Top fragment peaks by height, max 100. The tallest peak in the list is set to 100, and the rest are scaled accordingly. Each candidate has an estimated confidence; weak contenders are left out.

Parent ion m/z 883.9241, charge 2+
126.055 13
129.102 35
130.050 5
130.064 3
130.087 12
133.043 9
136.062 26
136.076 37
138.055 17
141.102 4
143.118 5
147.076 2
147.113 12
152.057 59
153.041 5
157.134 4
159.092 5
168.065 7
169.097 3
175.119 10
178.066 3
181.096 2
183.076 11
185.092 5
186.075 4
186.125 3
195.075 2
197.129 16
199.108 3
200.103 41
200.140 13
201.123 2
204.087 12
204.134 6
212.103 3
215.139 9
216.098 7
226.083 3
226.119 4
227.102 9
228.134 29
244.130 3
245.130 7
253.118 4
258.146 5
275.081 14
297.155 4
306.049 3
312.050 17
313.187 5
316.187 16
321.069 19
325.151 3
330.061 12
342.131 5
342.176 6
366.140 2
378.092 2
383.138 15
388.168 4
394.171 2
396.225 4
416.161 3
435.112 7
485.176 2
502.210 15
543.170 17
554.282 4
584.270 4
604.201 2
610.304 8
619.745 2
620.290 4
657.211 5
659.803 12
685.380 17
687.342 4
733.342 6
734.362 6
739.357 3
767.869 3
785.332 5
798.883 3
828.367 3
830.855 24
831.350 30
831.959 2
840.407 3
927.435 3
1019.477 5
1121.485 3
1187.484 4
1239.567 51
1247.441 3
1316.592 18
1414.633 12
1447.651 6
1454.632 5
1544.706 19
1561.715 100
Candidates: unidentified
Neutral mass: 1765.834 Da

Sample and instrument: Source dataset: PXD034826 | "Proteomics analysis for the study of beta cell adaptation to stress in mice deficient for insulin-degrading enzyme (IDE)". The sample under study is from Mus musculus. Sample conditions: strain: NOD; material: pancreatic islets. The digest was prepared with trypsin. Instrument used: timsTOF. These are deconvoluted peaks, so an ion of higher charge, the precursor included, can appear at its 1+ m/z.